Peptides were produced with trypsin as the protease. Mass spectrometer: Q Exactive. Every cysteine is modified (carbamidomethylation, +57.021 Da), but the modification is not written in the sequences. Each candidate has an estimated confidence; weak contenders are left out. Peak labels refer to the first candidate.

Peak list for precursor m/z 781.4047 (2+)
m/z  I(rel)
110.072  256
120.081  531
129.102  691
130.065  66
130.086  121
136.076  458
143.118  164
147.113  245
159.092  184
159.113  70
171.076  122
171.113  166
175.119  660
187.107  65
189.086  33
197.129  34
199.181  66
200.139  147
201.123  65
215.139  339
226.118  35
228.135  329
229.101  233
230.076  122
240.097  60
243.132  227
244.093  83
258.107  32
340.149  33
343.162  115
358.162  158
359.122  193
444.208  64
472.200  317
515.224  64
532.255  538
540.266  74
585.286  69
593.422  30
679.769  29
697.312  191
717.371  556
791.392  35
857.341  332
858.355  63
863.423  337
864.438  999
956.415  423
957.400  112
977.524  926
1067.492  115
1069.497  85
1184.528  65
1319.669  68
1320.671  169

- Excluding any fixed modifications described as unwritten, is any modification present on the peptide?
  No, there is none to report.

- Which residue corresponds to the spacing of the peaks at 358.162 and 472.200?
  The separation is 114.038, consistent with asparagine (N) at residue mass 114.043.

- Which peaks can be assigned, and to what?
    175.12 y1 +R
  532.26 y4 +PME
  717.37 y6 +GK
  864.44 y7 +F
  977.52 y8 +L
  1319.67 y11 +DNI
  243.13 b2 +IE
  358.16 b3 +D
  472.20 b4 +N
  585.29 b5 +I
  515.22 y4-NH3
  340.15 b3-H2O
  215.14 a2
  444.21 a4
  200.14 int(NI-CO)
  228.14 int(NI)
  229.10 int(PM)
  230.08 int(DN)
  343.16 int(DNI)
  359.12 int(EDN)
  120.08 immonium F

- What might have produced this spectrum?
  IEDNILFGKPMER (prob. 99%)

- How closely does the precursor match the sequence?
  Computed m/z 781.4058, giving -1.4 ppm error.